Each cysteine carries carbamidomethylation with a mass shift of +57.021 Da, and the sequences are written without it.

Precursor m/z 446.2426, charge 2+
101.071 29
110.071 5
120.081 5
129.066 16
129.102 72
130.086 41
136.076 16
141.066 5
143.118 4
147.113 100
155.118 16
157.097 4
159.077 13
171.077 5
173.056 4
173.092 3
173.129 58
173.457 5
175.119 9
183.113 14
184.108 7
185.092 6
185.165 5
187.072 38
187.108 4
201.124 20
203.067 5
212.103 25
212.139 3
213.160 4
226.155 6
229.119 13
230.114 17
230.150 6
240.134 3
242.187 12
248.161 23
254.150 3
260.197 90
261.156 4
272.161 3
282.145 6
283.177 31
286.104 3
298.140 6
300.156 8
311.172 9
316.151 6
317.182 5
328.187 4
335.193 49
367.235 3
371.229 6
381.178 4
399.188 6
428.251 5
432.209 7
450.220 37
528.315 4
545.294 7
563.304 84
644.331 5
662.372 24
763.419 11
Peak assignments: 147.113 [y1+], 248.161 [y2+], 335.193 [y3+], 450.220 [y4+], 563.304 [y5+], 662.372 [y6+], 763.419 [y7+], 129.066 [b2+], 230.114 [b3+], 644.331 [b7+], 129.102 [y1-H2O+], 130.086 [y1-NH3+], 230.150 [y2-H2O+], 317.182 [y3-H2O+], 432.209 [y4-H2O+], 545.294 [y5-H2O+], 212.103 [b3-H2O+], 311.172 [b4-H2O+], 101.071 [a2+], 173.092 [internal AT], 173.129 [internal TV-CO], 183.113 [internal TV-H2O], 185.165 [internal VL-CO], 201.124 [internal TV], 203.067 [internal N(+0.98)S], 213.160 [internal VL], 229.119 [internal LN(+0.98)], 254.150 [internal ATV-H2O], 272.161 [internal ATV], 298.140 [internal LN(+0.98)S-H2O], 316.151 [internal LN(+0.98)S], 328.187 [internal VLN(+0.98)]
Candidate: GATVLN(+0.98)STK 0.99
Modifications: deamidation on N6
Elemental formula: C37H66N10O15
Error: -0.3 ppm
Share of listed intensity explained: 67%
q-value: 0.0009
Protein match: Elongation factor G (fusA, Q8R602)
Protein positions: 340-348
Organism: Fusobacterium nucleatum
Observed mass: 890.471 Da
Order not fixed by the main ion series: G1-A2

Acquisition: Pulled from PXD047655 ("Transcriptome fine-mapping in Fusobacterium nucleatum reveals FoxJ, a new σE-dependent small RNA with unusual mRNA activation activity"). The origin of the sample is Fusobacterium nucleatum subsp. nucleatum ATCC 23726. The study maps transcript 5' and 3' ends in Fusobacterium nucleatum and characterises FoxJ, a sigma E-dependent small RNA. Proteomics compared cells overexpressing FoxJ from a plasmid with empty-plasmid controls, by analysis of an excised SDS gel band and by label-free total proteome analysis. Sample details: strain: ATCC 23726; material: cells; genome: NZ_CP028109.1. The digestion used trypsin. MS instrument: Orbitrap Fusion | fragmentation: HCD.